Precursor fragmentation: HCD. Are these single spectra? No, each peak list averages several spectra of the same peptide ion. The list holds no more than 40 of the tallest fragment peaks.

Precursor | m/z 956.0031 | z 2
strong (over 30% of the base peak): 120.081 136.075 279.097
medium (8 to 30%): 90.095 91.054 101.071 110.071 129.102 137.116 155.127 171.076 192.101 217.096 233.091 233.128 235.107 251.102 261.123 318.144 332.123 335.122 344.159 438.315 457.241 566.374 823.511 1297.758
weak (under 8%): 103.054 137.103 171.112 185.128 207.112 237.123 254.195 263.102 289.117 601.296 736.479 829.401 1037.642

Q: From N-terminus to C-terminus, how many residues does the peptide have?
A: 17 residues in total.

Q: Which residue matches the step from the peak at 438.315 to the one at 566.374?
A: Gap: 128.059 | Match: glutamine (Q) | Residue mass: 128.059

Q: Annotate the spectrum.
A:
* 155.127 = y1+ +K[+8.0142]
* 254.195 = y2+ +V
* 438.315 = y4+ +AL
* 566.374 = y5+ +Q
* 736.479 = y7+ +GI
* 823.511 = y8+ +S
* 1037.642 = y10+ +TI
* 1297.758 = y12+ +PY
* 279.097 = b2+ +YD
* 137.116 = y1-H2O+
* 251.102 = a2+
* 171.112 = int GI
* 185.128 = int AL
* 207.112 = int FS-CO
* 217.096 = int FS-H2O
* 233.128 = int PY-CO
* 235.107 = int FS
* 261.123 = int PY
* 263.102 = int DF
* 101.071 = imm(Q)
* 120.081 = imm(F)
* 136.075 = imm(Y)

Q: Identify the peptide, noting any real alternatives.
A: YDFSTPYTISGIQALVK[+8.0142]
Chance of being right: 99%
Other candidates: nothing close

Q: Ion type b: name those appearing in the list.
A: b2.

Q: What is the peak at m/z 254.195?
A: You are looking at y2+ at m/z 254.195, which corresponds to the last 2 residues (VK), charge 1+.